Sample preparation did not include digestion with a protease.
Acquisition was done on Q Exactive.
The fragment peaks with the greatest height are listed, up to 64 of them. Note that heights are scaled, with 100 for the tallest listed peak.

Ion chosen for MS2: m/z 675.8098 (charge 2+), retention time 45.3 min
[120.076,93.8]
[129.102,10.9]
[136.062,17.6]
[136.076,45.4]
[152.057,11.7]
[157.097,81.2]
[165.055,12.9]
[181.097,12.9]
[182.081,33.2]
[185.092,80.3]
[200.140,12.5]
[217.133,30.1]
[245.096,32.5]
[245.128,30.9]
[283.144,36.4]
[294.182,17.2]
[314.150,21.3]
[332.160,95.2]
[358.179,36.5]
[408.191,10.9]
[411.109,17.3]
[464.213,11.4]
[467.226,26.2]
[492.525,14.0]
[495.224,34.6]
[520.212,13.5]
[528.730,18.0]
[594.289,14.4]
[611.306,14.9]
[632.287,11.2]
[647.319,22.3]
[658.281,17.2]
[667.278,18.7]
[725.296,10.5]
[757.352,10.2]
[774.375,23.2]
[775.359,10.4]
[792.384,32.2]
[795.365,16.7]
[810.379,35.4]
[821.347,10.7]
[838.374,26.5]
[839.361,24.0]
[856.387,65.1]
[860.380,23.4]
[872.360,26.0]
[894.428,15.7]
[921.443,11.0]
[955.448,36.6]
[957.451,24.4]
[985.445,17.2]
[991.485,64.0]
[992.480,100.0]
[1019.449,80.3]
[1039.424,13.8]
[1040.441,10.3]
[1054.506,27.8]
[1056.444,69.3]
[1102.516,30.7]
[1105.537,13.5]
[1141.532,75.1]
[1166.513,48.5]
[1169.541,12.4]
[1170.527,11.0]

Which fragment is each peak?
| m/z | ion |
|---|---|
| 136.076 | Imm-Y |
| 157.097 | a2 |
| 182.081 | y1 |
| 185.092 | b2 |
| 217.133 | internal-PF-CO |
| 245.128 | internal-PF |
| 314.150 | b3-H2O |
| 332.160 | b3 |
| 408.191 | internal-PFY |
| 464.213 | internal-YGDK |
| 467.226 | a4 |
| 495.224 | b4 |
| 520.212 | b9-NH3 2+ |
| 528.730 | b9 2+ |
| 632.287 | y10 2+ |
| 667.278 | b6 |
| 792.384 | y7-CH4SO |
| 795.365 | b7 |
| 838.374 | y7-H2O |
| 839.361 | y7-NH3 |
| 856.387 | y7 |
| 955.448 | y8-CH4SO |
| 1019.449 | y8 |
| 1039.424 | b9-NH3 |
| 1056.444 | b9 |
| 1102.516 | y9-CH4SO |
| 1105.537 | b10-CH4SO |
| 1166.513 | y9 |

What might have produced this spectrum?
SPFYGDKM[+15.9949]NLY
P(correct): 99%
Next best: nothing close

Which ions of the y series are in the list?
y1, y7, y8, y9 and y10.

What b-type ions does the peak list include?
b2, b3, b4, b6, b7 and b9.